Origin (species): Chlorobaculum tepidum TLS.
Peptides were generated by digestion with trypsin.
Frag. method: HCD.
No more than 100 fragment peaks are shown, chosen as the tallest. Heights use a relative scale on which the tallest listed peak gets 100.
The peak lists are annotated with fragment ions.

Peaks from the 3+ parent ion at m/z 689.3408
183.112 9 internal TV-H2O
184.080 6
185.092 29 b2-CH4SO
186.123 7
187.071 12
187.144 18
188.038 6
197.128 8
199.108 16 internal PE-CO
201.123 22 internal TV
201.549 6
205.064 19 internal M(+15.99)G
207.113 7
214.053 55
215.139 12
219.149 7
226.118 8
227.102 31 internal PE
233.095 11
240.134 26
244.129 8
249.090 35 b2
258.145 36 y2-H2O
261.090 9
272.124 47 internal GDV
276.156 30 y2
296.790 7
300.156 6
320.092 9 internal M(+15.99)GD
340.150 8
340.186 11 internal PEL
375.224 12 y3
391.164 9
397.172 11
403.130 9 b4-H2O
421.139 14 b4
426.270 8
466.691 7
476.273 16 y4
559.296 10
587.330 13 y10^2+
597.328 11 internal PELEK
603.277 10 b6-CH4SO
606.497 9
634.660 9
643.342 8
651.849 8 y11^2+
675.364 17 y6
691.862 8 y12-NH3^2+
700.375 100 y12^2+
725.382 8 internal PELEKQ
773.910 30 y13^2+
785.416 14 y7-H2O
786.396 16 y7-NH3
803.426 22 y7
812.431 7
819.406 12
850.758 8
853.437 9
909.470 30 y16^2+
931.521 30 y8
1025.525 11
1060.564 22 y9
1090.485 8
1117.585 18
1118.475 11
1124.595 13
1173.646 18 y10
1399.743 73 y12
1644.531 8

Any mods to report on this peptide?
Yes, list oxidation on M2.

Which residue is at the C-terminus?
It is lysine (K).

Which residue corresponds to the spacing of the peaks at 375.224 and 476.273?
The difference is 101.049, which corresponds to threonine (T), residue mass 101.048.

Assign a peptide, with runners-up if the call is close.
1. TM(+15.99)GDVFPELEKQQATVEK [99%]